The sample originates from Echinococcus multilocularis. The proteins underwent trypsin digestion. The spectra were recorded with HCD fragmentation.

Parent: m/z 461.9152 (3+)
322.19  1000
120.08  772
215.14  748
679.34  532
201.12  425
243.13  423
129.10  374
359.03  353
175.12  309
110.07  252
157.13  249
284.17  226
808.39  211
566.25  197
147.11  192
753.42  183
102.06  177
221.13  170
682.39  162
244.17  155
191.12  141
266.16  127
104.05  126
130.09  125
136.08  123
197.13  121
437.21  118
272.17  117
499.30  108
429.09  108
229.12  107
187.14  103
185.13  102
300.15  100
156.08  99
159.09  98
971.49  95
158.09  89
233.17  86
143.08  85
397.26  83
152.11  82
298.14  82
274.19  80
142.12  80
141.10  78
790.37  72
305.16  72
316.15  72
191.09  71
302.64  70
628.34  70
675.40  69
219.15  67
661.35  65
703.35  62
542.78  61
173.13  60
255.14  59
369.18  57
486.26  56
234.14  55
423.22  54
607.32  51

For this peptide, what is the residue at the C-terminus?
K = lysine.

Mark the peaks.
* 147.11 = y1
* 284.17 = y2
* 397.26 = y3
* 682.39 = y6
* 753.42 = y7
* 971.49 = y9
* 486.26 = y9++
* 185.13 = b2
* 300.15 = b3
* 129.10 = y1-H2O
* 130.09 = y1-NH3
* 266.16 = y2-H2O
* 157.13 = a2
* 102.06 = immonium E
* 104.05 = immonium M
* 110.07 = immonium H

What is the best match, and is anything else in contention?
{"LADISMAGEVIHK": "very strong, 99%"}

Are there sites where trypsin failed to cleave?
No missed cleavages.

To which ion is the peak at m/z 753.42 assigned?
It is y7 at m/z 753.42: the last 7 residues (AGEVIHK), charge 1+.

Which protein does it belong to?
Talin 2 (EmuJ_001166200, A0A068XTY4), residues 2528 to 2540.